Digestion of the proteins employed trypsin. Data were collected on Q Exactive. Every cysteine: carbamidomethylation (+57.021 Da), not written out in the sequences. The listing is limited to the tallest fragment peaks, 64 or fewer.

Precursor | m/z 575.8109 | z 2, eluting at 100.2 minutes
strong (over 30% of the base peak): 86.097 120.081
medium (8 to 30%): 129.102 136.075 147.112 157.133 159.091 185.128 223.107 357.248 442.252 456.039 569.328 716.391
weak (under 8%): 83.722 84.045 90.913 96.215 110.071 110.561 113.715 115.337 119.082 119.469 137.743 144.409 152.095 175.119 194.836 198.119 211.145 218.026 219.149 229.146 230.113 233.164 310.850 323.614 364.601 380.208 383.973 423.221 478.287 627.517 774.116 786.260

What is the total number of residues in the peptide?
Its length is 10 residues.

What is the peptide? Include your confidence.
LASYFPDPLK
Confidence: confident, 99%

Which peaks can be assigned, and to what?
147.112 y1; 357.248 y3; 569.328 y5; 716.391 y6; 185.128 b2; 129.102 y1-H2O; 157.133 a2; 211.145 int PL; 423.221 int PDPL; 86.097 imm(L/I); 120.081 imm(F); 136.075 imm(Y)

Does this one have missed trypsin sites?
Zero missed sites.